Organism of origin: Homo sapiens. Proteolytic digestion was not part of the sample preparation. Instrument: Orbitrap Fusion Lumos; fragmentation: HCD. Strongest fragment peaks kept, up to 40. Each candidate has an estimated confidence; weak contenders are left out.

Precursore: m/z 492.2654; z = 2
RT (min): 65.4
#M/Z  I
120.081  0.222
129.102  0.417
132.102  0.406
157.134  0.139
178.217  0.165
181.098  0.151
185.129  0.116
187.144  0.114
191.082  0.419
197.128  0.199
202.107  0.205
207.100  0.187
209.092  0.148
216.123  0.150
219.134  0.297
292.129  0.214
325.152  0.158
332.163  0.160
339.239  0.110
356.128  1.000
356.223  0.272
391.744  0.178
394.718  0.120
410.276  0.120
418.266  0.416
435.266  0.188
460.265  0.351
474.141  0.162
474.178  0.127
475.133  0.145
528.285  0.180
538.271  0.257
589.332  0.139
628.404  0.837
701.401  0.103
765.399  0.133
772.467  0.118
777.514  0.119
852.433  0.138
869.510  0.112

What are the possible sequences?
[Gln->pyro-Glu]-QPM[Oxidation]PLKASL, 0.99

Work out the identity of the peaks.
132.102  y1
181.098  a2
191.082  b2-H2O
209.092  b2
219.134  y2
292.129  b3-CH4SO
339.239  int PLK
356.128  b3
410.276  int PLKA
418.266  y4
460.265  precursor-CH4SO++
628.404  y6
701.401  b7-CH4SO
765.399  b7
852.433  b8

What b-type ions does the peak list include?
b2, b3, b7 and b8.

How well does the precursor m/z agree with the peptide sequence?
A theoretical m/z of 492.2652 puts the error at +0.5 ppm.

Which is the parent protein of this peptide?
Transmembrane emp24 domain-containing protein 5 (TMED5, Q9Y3A6), residues 50 to 58.